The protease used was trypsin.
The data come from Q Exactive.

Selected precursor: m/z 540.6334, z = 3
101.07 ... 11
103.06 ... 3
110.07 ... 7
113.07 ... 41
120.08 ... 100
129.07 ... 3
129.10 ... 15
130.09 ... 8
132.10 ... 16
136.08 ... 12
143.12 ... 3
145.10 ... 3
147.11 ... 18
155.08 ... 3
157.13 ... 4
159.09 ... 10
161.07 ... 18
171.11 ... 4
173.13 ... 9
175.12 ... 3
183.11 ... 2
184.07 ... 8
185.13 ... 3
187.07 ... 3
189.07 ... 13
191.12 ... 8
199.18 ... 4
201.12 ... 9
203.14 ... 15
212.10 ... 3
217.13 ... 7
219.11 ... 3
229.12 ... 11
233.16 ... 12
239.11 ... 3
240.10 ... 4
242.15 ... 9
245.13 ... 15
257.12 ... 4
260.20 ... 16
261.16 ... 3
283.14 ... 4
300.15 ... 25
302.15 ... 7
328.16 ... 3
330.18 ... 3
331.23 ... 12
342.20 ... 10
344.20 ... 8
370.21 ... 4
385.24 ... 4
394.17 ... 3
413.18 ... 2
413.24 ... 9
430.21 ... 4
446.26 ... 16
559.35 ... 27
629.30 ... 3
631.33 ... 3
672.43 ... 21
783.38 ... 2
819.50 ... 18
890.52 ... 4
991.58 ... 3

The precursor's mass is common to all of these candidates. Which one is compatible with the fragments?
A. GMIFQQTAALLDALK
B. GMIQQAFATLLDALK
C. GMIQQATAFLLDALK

It is C, GMIQQATAFLLDALK.

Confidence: confident
Annotated peaks: 120.08 imm(F) | 559.35 y5 | 300.15 int. LDA | 672.43 y6 | 161.07 a2 | 819.50 y7 | 147.11 y1 | 446.26 y4 | 260.20 y2 | 129.10 y1-H2O | 189.07 b2 | 331.23 y3 | 233.16 int. FL-CO | 229.12 int. LD | 101.07 imm(Q) | 342.20 int. LLD | 242.15 int. IQ | 413.24 int. LLDA | 201.12 int. LD-CO | 130.09 y1-NH3 | 191.12 int. AF-CO | 302.15 b3 | 257.12 int. QQ | 370.21 int. IQQ | 157.13 int. AL-CO | 430.21 b4 | 890.52 y8 | 185.13 int. AL | 328.16 int. QQA | 261.16 int. FL | 219.11 int. AF | 991.58 y9 | 187.07 int. DA | 629.30 b6 | 413.18 b4-NH3 | 783.38 b8-H2O